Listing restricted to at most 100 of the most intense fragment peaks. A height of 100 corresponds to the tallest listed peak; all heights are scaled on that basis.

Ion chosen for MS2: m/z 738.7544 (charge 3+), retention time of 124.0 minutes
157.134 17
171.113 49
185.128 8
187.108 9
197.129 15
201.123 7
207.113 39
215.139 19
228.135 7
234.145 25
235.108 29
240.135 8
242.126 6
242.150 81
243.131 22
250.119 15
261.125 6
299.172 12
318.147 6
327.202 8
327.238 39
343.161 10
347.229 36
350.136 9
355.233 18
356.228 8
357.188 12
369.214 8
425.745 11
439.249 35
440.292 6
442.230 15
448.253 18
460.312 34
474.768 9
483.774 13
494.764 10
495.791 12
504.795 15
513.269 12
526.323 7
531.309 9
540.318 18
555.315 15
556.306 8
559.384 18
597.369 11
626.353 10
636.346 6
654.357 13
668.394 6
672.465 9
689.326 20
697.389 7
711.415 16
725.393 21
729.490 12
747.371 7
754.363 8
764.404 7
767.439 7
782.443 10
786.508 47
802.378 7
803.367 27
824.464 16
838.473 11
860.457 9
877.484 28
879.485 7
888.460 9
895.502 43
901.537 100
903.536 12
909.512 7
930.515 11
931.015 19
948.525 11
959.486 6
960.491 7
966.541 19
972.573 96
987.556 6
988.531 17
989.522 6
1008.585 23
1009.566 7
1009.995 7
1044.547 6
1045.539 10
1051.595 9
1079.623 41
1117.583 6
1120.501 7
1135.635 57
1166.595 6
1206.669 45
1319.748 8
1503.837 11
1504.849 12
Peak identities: AI-CO internal 157.134, b2 171.113, AI internal 185.128, SI internal 201.123, AY-CO internal 207.113, IGG internal 228.135, y2 234.145, AY internal 235.108, b3 242.150, GAIG internal 299.172, GGLV internal 327.202, a4 327.238, DGGL internal 343.161, y3 347.229, YAD internal 350.136, b4 355.233, IGGK internal 356.228, GGKN internal 357.188, PSIA internal 369.214, b10-H2O++ 439.249, b10++ 448.253, y4 460.312, b11-H2O++ 495.791, b11++ 504.795, b12-H2O++ 531.309, b12++ 540.318, y5 559.384, b7 597.369, y6 672.465, b8 711.415, y7 729.490, y8 786.508, b10-H2O 877.484, b10 895.502, y9 901.537, y19++ 930.515, y19++ isotope 931.015, y10 972.573, b11 1008.585, b12 1079.623, y11 1135.635, y12 1206.669, y13 1319.748, y15 1503.837, y15 isotope 1504.849
Possible sequences:
* IGAIGGKNPSIAYADGGLVILSK - 99%
Elemental formula: C100H168N26O30
Monoisotopic mass: 2213.2420 Da
Precursor error: -0.3 ppm
Explained intensity: 67%
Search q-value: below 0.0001

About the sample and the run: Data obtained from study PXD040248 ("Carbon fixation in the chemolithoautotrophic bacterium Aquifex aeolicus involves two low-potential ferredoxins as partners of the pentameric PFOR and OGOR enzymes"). The sample was prepared from Aquifex aeolicus. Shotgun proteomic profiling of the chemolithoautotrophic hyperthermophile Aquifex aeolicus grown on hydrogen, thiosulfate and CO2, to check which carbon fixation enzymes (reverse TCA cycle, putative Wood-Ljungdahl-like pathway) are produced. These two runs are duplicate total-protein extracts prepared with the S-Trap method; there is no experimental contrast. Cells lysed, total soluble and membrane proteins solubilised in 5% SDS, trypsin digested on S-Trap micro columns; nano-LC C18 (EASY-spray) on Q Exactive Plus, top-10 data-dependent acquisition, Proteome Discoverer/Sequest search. Recorded for this sample: strain: VF5; material: cells; medium: SME mineral medium with H2/CO2 and thiosulfate; time: late exponential phase; extract: soluble fraction. The digesting enzyme was trypsin. Fragmentation was done with HCD.